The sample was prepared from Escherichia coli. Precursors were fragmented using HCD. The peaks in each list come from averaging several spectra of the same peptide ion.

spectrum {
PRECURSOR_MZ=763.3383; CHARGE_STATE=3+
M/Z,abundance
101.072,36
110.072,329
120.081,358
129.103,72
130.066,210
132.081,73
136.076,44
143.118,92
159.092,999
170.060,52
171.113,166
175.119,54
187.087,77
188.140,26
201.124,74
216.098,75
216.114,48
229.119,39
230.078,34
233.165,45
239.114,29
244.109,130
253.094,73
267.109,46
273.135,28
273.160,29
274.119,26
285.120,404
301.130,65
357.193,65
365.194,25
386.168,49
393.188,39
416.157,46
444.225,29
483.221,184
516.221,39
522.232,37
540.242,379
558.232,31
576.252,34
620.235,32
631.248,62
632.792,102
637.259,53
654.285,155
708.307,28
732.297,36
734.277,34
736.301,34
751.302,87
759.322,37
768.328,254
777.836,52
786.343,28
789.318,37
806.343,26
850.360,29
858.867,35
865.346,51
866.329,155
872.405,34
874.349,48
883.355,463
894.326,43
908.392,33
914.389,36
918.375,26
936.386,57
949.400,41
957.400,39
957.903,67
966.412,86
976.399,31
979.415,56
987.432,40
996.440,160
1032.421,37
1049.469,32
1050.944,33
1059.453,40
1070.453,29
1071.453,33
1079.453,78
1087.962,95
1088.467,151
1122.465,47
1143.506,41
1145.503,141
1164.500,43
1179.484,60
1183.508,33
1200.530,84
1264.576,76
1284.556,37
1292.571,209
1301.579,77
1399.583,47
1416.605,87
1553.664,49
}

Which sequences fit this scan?
1. LGWSQYHDTGFIDNNGPTHE [99%]

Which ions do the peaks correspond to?
immonium Q 101.072 | immonium H 110.072 | immonium F 120.081 | immonium Y 136.076 | a(2) 143.118 | immonium W 159.092 | b(2) 171.113 | int. ID-CO 201.124 | int. SQ 216.098 | int. GW-CO 216.114 | int. ID 229.119 | int. DN 230.078 | int. TH 239.114 | int. GW 244.109 | int. HD 253.094 | y(2)-H2O 267.109 | int. YH-CO 273.135 | int. WS 274.119 | y(2) 285.120 | int. YH 301.130 | b(3) 357.193 | y(3) 386.168 | int. GPTH 393.188 | int. YHD 416.157 | b(4) 444.225 | y(4) 483.221 | int. SQYH 516.221 | y(5)-H2O 522.232 | y(5) 540.242 | y(6)-NH3 637.259 | y(6) 654.285 | y(7)-NH3 751.302 | y(7) 768.328 | y(15)-NH3++ 850.360 | y(15)++ 858.867 | y(8)-H2O 865.346 | y(8)-NH3 866.329 | b(7) 872.405 | y(8) 883.355 | y(16)-NH3++ 914.389 | y(17)-H2O++ 957.400 | y(17)-NH3++ 957.903 | y(17)++ 966.412 | y(9)-NH3 979.415 | b(8) 987.432 | y(9) 996.440 | y(18)-NH3++ 1050.944 | y(18)++ 1059.453 | b(9)-NH3 1071.453 | y(19)-NH3++ 1079.453 | y(19)++ 1087.962 | y(19)++ isotope 1088.467 | y(10) 1143.506 | b(10) 1145.503 | y(11)-NH3 1183.508 | y(11) 1200.530 | a(11) 1264.576 | y(12)-NH3 1284.556 | b(11) 1292.571 | y(12) 1301.579 | y(13)-NH3 1399.583 | y(13) 1416.605 | y(14) 1553.664

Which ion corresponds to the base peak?
The ion immonium W accounts for m/z 159.092: the immonium ion of tryptophan.

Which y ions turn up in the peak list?
y2, y3, y4, y5, y6, y7, y8, y9, y10, y11, y12, y13, y14, y15, y17, y18 and y19.

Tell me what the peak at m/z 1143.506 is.
The peak at m/z 1143.506 is y(10): the last 10 residues (FIDNNGPTHE), charge 1+.

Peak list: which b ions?
b2, b3, b4, b7, b8, b10 and b11.